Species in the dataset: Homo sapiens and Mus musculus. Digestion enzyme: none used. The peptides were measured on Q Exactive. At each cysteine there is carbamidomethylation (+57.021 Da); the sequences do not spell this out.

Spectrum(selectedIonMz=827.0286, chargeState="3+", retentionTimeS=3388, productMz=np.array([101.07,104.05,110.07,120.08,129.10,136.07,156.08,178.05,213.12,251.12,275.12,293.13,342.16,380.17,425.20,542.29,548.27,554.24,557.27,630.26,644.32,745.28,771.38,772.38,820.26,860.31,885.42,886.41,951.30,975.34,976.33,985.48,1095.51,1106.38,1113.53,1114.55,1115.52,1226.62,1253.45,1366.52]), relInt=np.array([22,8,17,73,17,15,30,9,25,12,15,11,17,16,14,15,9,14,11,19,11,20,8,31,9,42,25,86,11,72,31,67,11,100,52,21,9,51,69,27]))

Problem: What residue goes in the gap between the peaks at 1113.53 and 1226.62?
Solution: Subtraction gives 113.09, which matches the residue mass of leucine or isoleucine (L/I) (113.08).

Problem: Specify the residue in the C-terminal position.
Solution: Histidine (H).

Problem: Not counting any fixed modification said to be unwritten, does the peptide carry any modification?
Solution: Yes, this peptide has acetylation on the N-terminus.

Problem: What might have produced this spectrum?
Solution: {"(ac)-GLETEKADVQLFMDDDSYSHH": 0.99}

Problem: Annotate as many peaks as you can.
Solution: y9 (1106.38); b8 (886.41); imm. F (120.08); y8 (975.34); y10 (1253.45); b9 (985.48); b10 (1113.53); b11 (1226.62); y7 (860.31); y1 (156.08); y11 (1366.52); b2 (213.12); imm. Q (101.07); y6 (745.28); y5 (630.26); imm. H (110.07); b3 (342.16); y3 (380.17); imm. Y (136.07); y2-H2O (275.12); b4-H2O (425.20); b5-H2O (554.24); b10++ (557.27); y2 (293.13); b10-H2O (1095.51); b10-H2O++ (548.27); b7 (771.38); imm. M (104.05)

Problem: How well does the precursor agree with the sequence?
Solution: Expected m/z 827.0288; deviation -0.2 ppm.

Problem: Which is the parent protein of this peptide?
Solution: Caveolin-2 (CAV2, P51636, Homo sapiens), residues 2 to 22.

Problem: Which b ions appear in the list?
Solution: b2, b3, b7, b8, b9, b10 and b11.

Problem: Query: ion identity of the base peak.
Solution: The peak at m/z 1106.38 is y9: the last 9 residues (MDDDSYSHH), charge 1+.